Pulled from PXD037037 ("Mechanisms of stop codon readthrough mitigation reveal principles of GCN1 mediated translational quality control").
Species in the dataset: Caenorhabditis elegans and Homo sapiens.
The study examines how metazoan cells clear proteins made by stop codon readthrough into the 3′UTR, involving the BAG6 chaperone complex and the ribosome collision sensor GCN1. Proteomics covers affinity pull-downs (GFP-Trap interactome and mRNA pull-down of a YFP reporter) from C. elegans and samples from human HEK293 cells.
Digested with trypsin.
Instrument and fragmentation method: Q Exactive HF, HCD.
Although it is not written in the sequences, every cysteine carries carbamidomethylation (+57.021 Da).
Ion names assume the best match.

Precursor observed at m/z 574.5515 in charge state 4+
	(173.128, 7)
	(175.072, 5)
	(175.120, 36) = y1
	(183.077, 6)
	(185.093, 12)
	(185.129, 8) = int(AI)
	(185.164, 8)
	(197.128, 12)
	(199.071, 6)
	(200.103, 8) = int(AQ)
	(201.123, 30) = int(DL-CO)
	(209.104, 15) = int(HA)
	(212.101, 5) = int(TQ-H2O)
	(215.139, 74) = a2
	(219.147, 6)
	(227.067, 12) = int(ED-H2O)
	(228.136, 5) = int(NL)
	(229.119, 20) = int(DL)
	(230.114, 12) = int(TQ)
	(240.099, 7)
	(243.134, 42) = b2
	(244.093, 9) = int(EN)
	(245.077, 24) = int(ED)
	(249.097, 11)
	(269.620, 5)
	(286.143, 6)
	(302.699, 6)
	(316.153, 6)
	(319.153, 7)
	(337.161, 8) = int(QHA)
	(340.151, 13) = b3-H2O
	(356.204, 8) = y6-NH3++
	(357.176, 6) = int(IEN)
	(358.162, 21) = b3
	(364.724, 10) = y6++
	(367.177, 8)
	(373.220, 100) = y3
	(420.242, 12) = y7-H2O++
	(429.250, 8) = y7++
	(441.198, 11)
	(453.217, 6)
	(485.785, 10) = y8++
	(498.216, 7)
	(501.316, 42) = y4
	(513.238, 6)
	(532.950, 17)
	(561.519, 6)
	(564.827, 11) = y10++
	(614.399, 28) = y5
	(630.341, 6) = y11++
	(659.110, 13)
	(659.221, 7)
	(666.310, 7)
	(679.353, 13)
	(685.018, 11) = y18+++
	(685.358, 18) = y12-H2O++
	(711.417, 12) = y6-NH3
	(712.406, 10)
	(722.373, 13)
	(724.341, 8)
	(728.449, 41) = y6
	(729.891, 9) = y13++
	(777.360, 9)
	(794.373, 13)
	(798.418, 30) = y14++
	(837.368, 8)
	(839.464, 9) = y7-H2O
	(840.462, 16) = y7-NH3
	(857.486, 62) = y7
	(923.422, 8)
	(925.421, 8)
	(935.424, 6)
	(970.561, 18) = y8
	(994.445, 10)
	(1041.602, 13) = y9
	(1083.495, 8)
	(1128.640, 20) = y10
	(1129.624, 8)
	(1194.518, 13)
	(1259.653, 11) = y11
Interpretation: IEDLTQHAQMSAIENLKPTR - high
PTMs: none | Molecular formula: C97H163N29O33S | Precursor mass error: +3.5 ppm | Share of listed intensity explained: 72% | Bond coverage: 14 of 19 | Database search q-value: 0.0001 | Protein: Nascent polypeptide-associated complex subunit alpha (icd-2, Q86S66) | Residues: 114-133 | Taxon: Caenorhabditis elegans